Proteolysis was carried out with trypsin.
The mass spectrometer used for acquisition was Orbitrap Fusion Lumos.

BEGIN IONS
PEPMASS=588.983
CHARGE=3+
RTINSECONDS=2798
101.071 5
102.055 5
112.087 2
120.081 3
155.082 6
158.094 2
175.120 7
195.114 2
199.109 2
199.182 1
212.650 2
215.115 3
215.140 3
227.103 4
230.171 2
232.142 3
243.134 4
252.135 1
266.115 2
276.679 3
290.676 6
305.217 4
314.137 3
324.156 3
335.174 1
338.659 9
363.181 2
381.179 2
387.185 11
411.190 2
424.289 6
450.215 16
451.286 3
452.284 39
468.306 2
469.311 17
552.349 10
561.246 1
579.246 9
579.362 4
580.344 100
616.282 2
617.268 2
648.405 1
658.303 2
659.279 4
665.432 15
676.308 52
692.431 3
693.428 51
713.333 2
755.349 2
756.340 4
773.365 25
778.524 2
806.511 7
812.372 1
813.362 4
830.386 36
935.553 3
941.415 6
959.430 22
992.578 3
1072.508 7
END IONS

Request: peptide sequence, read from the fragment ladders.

The precursor ion at m/z 588.983 carries charge 3+, so its neutral mass is 1763.927 Da.

y series, C-terminal residue first, counted from water plus a proton (19.018):
y1 175.120: +156.102 = R
y2 232.142: +57.022 = G
y3 363.181: +131.039 = M
y4 450.215: +87.034 = S
y6 676.308: +226.093 = a gap that fits E + P (order open)
y7 773.365: +97.057 = P
y8 830.386: +57.021 = G
y9 959.430: +129.044 = E
y10 1072.508: +113.078 = L/I
Taking the last y ion from MH+ leaves 692.43 = an unassigned stretch

The b series goes from the N-terminus, and its starting value is a proton (1.007):
b1 452.284: +451.277 = F with the terminal +304.21
b2 580.344: +128.060 = Q
b3 693.428: +113.084 = L/I
b4 806.511: +113.083 = L/I
b5 935.553: +129.042 = E
b6 992.578: +57.025 = G

These steps get as far as [TMTpro]-FQLLEGP<gap 226.093>SMGR, leaving the gaps open. L is written for L/I.

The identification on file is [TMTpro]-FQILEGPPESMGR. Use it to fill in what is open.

PE weighs 226.095, for the gap of 226.093.
Peptide mass: 1763.920 Da (calculated).

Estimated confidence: confident, 99%
Annotated peaks:
y1	175.120
y2	232.142
y3	363.181
y4	450.215
y6	676.308
y6^2+	338.659
y7	773.365
y7^2+	387.185
y8	830.386
y9	959.430
y10	1072.508
b1	452.284
b2	580.344
b3	693.428
b4	806.511
b5	935.553
b6	992.578
y1-17	158.094
y2-17	215.115
y5-18	561.246
y6-18	658.303
y6-17	659.279
y7-18	755.349
y7-17	756.340
y8-18	812.372
y8-17	813.362
y9-18	941.415
a1	424.289
a2	552.349
a3	665.432
GP internal	155.082
PP internal	195.114
PE-28 internal	199.109
LE-28 internal	215.140
PE internal	227.103
LE internal	243.134
GPP internal	252.135
PES internal	314.137
PPE internal	324.156
EGPP internal	381.179
PPES internal	411.190
immonium Q	101.071
immonium E	102.055
immonium R-17	112.087
immonium F	120.081
whole tag	305.217